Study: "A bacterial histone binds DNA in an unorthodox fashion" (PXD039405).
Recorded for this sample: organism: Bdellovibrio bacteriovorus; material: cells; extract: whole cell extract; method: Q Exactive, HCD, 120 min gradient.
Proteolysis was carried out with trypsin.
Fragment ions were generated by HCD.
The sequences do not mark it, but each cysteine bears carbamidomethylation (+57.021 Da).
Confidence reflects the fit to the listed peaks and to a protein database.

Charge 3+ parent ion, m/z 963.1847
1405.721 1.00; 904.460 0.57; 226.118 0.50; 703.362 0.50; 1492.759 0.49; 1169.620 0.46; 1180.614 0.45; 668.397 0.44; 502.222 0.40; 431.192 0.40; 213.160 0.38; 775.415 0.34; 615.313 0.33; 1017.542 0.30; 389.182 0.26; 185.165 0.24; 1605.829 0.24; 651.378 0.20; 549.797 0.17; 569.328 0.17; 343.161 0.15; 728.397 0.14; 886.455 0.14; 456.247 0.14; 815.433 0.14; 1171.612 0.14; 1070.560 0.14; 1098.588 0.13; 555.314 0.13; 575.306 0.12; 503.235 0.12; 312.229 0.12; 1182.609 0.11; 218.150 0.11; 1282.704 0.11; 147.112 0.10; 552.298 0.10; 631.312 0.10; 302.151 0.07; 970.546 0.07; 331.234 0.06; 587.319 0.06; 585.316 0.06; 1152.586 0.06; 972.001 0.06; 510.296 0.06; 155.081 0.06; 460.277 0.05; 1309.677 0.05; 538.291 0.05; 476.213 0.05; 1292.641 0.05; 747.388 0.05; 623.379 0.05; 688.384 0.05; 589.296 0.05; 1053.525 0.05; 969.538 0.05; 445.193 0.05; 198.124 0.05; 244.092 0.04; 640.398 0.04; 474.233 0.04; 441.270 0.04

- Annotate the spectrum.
  147.112 [y(1)] | 155.081 [int PG] | 185.165 [a(2)] | 198.124 [int PQ-CO] | 213.160 [b(2)] | 218.150 [y(2)] | 226.118 [int PQ] | 244.092 [int EN] | 302.151 [int PGF] | 312.229 [b(3)] | 331.234 [y(3)] | 343.161 [int VEN] | 389.182 [int PQY] | 431.192 [int PGFE] | 441.270 [b(4)] | 445.193 [int ESLD] | 456.247 [int LVEN] | 460.277 [y(4)] | 476.213 [int SPQY] | 538.291 [b(5)-NH3] | 555.314 [b(5)] | 575.306 [y(5)] | 615.313 [int PGFEAI] | 631.312 [int PQYIE] | 651.378 [b(6)-NH3] | 668.397 [b(6)] | 688.384 [y(6)] | 703.362 [y(12) 2+] | 775.415 [y(7)] | 886.455 [y(8)-H2O] | 904.460 [y(8)] | 969.538 [b(9)] | 1017.542 [y(9)] | 1053.525 [y(19)-NH3 2+] | 1098.588 [b(10)] | 1152.586 [b(11)-NH3] | 1169.620 [b(11)] | 1180.614 [y(10)] | 1282.704 [b(12)] | 1405.721 [y(12)] | 1492.759 [y(13)] | 1605.829 [y(14)]

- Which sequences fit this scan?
  1. VLVENLPGFEAILSPQYIESLDELAK (confidence 0.99)

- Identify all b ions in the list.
  b2, b3, b4, b5, b6, b9, b10, b11 and b12.

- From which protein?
  Penicillin-binding protein 2 (B9G79_06960, A0A1Z3N782, Bdellovibrio bacteriovorus), residues 75 to 100.